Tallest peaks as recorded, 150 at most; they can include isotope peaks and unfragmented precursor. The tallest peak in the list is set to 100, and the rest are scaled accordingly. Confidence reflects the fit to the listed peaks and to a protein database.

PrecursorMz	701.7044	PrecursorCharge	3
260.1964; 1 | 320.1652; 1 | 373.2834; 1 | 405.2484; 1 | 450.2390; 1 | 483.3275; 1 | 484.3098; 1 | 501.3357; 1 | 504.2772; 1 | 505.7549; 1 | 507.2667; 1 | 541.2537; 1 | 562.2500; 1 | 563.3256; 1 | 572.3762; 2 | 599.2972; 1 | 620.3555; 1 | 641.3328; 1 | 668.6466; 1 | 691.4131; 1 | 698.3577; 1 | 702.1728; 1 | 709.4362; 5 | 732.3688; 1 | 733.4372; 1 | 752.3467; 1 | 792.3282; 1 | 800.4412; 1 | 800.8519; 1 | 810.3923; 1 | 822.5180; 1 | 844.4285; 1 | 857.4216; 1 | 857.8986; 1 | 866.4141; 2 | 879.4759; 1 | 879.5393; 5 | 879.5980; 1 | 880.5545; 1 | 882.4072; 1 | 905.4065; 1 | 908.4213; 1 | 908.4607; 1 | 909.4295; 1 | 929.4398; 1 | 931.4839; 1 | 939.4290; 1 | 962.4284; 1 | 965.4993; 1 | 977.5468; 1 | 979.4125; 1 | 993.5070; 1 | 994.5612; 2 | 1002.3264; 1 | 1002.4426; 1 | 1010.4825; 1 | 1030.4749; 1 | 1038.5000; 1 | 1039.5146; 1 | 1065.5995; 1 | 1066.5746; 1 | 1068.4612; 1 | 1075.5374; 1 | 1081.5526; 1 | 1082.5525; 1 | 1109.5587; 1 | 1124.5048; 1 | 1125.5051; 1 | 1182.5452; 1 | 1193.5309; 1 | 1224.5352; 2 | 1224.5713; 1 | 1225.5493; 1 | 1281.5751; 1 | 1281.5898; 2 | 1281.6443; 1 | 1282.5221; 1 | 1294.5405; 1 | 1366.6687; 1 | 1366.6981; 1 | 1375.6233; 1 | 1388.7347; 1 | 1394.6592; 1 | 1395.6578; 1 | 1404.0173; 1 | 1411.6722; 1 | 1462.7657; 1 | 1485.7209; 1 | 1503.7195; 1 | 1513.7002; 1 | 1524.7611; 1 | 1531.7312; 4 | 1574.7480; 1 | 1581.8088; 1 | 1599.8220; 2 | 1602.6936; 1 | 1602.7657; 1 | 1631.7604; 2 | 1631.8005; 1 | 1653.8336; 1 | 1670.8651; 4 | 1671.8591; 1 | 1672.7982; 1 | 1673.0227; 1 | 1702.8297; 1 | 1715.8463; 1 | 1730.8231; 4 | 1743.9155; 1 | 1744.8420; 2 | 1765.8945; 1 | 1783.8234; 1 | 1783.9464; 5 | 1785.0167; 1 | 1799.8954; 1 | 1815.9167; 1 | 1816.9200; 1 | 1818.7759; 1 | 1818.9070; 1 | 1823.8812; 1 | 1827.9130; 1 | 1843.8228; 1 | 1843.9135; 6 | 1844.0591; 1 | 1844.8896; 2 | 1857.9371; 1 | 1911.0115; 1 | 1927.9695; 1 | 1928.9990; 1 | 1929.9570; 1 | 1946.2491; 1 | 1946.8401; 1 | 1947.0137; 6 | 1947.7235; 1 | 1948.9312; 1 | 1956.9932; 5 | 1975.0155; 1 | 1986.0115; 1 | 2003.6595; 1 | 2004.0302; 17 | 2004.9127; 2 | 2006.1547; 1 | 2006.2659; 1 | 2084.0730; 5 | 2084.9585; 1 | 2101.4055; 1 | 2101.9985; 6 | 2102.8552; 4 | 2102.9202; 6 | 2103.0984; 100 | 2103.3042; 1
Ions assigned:
2103.0984: prec
2004.0302: y18
1947.0137: y17
1843.9135: b17
709.4362: y6
1783.9464: y16
879.5393: y8
1956.9932: b18
1670.8651: y15
1730.8231: b16
1531.7312: b14
572.3762: y5
1599.8220: y14
1281.5898: b12
994.5612: y9
1602.7657: b15
1462.7657: y13
1038.5000: b9
1986.0115: y18-H2O
1395.6578: b13 isotope
1065.5995: y10
1815.9167: a17
822.5180: y7
993.5070: y18-H2O^2+
1394.6592: b13
1928.9990: y17-H2O
1816.9200: a17 isotope
501.3357: y4
1702.8297: a16
1224.5713: b11
1366.6687: a13
260.1964: y2
965.4993: y17-NH3^2+
373.2834: y3
1653.8336: y15-NH3
1581.8088: y14-H2O
483.3275: y4-H2O
1671.8591: y15 isotope
484.3098: y4-NH3
504.2772: b5
977.5468: y9-NH3
Matches:
1. VGYIAHPNE(+57.02)ADGLHAQLLK: 65%
2. VGYIAH(+57.02)PNEADGLHAQLLK: 5%
3. something unlisted: 30%
The doubt is over which residue is modified.

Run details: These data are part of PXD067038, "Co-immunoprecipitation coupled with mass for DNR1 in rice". Species of origin: Oryza sativa. The sample: strain: Zhonghua 11; genotype: pAct::DNR1-Flag transgenic; treatment: anti-Flag co-immunoprecipitation of DNR1-Flag; extract: anti-Flag immunoprecipitate, gel band. Proteins were proteolysed with trypsin. Setup: autoflex, CID.